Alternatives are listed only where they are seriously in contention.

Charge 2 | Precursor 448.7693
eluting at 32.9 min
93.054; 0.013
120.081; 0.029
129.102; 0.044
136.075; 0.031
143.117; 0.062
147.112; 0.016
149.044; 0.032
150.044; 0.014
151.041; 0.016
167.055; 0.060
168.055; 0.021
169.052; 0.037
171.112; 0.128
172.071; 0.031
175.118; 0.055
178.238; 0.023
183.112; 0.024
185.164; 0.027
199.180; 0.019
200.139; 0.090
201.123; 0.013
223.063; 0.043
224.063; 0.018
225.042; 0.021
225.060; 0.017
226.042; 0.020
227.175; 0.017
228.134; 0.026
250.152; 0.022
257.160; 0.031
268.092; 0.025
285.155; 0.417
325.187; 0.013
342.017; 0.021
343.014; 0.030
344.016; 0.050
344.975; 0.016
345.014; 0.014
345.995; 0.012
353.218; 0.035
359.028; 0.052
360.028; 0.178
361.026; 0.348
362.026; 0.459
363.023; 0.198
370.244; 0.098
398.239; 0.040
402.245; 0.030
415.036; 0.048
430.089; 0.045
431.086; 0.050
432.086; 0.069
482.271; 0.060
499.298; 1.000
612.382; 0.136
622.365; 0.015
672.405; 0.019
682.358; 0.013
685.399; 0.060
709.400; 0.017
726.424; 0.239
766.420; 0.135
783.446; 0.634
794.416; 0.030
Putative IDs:
1. IGNLPNLR (high, 99%)
Modified residues: none | Formula: C39H69N13O11 | Calculated mass: 895.5240 Da | Backbone bonds with an ion: 6 of 7 | Cleavage: one end was not made by the enzyme
Fragment ions: 143.12 (a2), 171.11 (b2), 172.07 (int. GN), 175.12 (y1), 200.14 (int. NL-CO), 228.13 (int. NL), 250.15 (y4(2+)), 257.16 (a3), 285.16 (b3), 325.19 (int. NLP), 370.24 (a4), 398.24 (b4), 402.25 (y3), 482.27 (y4-NH3), 499.30 (y4), 612.38 (y5), 709.40 (y6-NH3), 726.42 (y6), 766.42 (y7-NH3), 783.45 (y7)

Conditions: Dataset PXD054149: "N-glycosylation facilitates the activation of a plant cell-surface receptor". The sample was sourced from Arabidopsis thaliana. The study investigates how N-glycosylation of the plant receptor kinase MIK2 promotes recognition of SCOOP peptides and co-receptor BAK1 binding. MIK2-HA was immunopurified from transgenic Arabidopsis seedlings and its N-glycosylation sites were mapped by LC-MS/MS; a single run is provided. Recorded for this sample: material: seedlings, MIK2-HA gel band; genotype: 35S::MIK2-HA overexpression; time: 2 weeks; medium: 1/2 MS plates; extract: anti-HA immunoprecipitation, in-gel trypsin digest. Enzyme: trypsin. Run on Orbitrap Fusion Lumos, fragmented with HCD.